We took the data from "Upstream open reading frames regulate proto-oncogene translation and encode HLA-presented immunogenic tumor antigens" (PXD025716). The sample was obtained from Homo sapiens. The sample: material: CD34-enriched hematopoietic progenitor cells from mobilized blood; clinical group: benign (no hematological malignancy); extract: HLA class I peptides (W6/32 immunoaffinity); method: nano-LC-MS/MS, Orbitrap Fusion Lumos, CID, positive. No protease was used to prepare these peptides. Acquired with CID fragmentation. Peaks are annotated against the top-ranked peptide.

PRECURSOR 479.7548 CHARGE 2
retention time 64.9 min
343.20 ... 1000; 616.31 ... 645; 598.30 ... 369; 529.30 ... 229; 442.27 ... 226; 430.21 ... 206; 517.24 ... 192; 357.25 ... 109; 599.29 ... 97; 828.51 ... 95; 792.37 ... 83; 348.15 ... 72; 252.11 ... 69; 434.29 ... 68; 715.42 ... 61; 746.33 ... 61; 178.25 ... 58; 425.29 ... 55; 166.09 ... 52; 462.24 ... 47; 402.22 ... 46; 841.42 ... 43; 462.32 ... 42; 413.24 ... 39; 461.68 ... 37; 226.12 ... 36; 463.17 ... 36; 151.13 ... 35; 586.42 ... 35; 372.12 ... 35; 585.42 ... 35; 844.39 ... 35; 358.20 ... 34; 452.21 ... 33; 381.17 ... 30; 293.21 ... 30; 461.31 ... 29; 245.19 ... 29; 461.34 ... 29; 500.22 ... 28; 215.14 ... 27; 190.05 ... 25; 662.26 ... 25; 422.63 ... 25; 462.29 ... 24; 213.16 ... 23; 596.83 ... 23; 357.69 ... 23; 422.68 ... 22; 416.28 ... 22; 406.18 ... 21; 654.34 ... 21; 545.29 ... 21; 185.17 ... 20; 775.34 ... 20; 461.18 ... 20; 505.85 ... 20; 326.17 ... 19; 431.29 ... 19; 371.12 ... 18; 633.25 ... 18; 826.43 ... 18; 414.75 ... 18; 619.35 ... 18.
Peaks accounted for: y3 (343.20), y4 (442.27), y5 (529.30), b4 (430.21), b5 (517.24), b6 (616.31), b8 (841.42), y3-NH3 (326.17), b5-NH3 (500.22), b6-H2O (598.30), b6-NH3 (599.29), a4 (402.22), int(PQ) (226.12)
Proposed sequence: AMNISVPQV (prob. 99%)
PTMs: none | Explained intensity: 63% | Backbone bonds with an ion: 4 of 8 | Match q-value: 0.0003 | Protein match: Serine/threonine-protein kinase SIK3 (SIK3, Q9Y2K2) | Protein positions: 420-428 | Protein's organism: Homo sapiens | Observed mass: 957.495 Da | Residues whose order the peaks leave open: A1-I4, P7-Q8
Probable co-eluting peptide: KLVGMSVLL [z=2] - y2 (245.19), y4 (431.29), y6 (619.35), b7 (715.42), b8 (828.51)